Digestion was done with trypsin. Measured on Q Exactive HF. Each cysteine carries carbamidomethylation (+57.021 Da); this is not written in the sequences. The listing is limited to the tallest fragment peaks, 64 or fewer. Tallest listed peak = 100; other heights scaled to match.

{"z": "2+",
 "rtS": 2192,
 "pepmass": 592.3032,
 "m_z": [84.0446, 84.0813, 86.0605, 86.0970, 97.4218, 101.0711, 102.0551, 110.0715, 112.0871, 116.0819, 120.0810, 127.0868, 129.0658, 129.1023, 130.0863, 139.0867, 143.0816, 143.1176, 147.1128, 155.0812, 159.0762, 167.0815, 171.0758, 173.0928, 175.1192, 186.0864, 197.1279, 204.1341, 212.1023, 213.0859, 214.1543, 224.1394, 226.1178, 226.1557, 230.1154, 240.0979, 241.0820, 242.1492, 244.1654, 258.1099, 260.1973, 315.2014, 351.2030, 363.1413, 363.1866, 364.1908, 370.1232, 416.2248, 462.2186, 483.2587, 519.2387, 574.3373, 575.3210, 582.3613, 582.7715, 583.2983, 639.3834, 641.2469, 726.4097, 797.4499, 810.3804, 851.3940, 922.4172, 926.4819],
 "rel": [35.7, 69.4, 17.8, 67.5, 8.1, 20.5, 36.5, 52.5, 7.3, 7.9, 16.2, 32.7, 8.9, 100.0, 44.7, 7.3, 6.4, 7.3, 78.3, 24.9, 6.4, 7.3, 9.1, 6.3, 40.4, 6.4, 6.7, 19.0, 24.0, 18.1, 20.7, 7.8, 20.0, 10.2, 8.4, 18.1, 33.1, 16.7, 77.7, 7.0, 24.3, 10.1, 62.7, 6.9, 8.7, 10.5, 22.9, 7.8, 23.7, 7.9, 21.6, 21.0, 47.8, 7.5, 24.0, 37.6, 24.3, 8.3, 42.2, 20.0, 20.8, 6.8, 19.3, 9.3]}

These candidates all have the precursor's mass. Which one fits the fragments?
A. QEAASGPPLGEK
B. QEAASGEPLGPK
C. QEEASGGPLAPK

QEEASGGPLAPK, candidate C. Tally of matched b and y ions: 3 for A, 4 for B and 9 for C.

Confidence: 99%
Matched peaks: 129.1023 y_1-H2O+, 147.1128 y_1+, 244.1654 y_2+, 84.0813 Imm-K-NH3, 86.0970 Imm-L/I, 130.0863 y_1-NH3+, 726.4097 y_8+, 583.2983 prec-H2O++, 102.0551 Imm-E, 84.0446 Imm-E-H2O, 241.0820 b_2-NH3+, 639.3834 y_7+, 212.1023 internal GGP, 370.1232 b_3-NH3+, 101.0711 a_1+, 797.4499 y_9+, 922.4172 b_10-H2O+, 240.0979 b_2-H2O+, 226.1557 y_2-H2O+, 315.2014 y_3+, 926.4819 y_10+, 230.1154 a_2+, 641.2469 b_7-H2O+, 582.3613 y_6+, 258.1099 b_2+, 851.3940 b_9-H2O+